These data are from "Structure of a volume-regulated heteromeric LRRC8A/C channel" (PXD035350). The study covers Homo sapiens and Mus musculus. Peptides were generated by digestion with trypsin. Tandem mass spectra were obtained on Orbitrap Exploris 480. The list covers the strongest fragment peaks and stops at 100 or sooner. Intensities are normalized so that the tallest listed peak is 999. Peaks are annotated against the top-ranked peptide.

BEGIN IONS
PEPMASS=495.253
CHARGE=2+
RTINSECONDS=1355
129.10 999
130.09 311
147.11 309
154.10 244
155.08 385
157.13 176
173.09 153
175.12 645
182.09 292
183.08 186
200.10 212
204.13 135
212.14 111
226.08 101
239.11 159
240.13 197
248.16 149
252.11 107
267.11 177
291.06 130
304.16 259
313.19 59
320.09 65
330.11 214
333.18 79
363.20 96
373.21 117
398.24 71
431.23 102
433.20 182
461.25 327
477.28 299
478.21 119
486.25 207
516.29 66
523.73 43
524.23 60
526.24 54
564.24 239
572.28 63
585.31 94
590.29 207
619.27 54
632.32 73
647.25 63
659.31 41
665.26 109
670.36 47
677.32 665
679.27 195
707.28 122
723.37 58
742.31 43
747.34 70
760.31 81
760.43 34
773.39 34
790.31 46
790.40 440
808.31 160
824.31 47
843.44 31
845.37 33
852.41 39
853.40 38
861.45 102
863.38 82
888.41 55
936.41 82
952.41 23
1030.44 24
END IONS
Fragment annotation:
175.12	y1 +R
461.25	y4 +SQA
590.29	y5 +E
677.32	y6 +S
790.40	y7 +L
431.23	y8(2+) +A
200.10	b2 +QA
313.19	b3 +L
572.28	y5-H2O
659.31	y6-H2O
843.44	y8-H2O
182.09	b2-H2O
183.08	b2-NH3
486.25	p-H2O(2+)
Candidate: QALSESQAR, 99%
Mods: none | Chemical formula: C39H68N14O16 | Monoisotopic mass: 988.4938 Da | Share of listed intensity explained: 31% | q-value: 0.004 | Source protein: Kinesin-like protein KIFC3 (KIFC3, Q9BVG8) | Precursor neutral mass: 988.491 Da
Probably co-isolated: KPDYDPEK, 2+, precursor 496.24. Ions: y1 147.11, y3 373.21, b5 619.27, b7 845.37, y7 863.38